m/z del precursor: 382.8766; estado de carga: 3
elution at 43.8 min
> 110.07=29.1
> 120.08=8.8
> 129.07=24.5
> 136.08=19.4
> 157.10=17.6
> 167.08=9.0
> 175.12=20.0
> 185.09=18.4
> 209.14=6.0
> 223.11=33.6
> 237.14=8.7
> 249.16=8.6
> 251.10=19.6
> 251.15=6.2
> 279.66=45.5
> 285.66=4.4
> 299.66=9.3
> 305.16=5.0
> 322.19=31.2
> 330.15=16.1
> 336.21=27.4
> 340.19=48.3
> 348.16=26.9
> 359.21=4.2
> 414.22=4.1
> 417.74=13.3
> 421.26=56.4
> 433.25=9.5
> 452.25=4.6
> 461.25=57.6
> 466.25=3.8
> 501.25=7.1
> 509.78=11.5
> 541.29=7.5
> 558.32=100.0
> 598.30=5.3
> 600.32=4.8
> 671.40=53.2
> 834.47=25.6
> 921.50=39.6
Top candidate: GAPSYIHVFR
Probability correct: 99%
Modified residues: none
Formula: C54H79N15O13
Share of listed intensity explained: 95%
Bonds covered: 8 of 9
Protein: Doublecortin domain-containing protein 2B (DCDC2B, A2VCK2)
Residues whose order the peaks leave open: G1-A2
Annotated peaks: 558.32: y4, 461.25: y7^2, 421.26: y3, 671.40: y5, 340.19: y8^3, 279.66: y4^2, 921.50: y7, 223.11: int. SY-28, 322.19: y2, 110.07: immonium H, 336.21: y5^2, 348.16: int. PSY, 834.47: y6, 129.07: b2, 175.12: y1, 251.10: int. SY, 136.08: immonium Y, 185.09: int. PS, 157.10: int. PS-28, 330.15: int. PSY-18, 417.74: y6^2, 509.78: y8^2, 167.08: int. PS-18, 120.08: immonium F, 237.14: int. HV, 541.29: y4-17, 501.25: int. SYIH, 251.15: int. IH, 209.14: int. HV-28, 598.30: int. PSYIH, 305.16: y2-17, 452.25: y7-18^2, 414.22: int. YIH

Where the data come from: Sample source (organism): Homo sapiens. Which fragmentation method? HCD.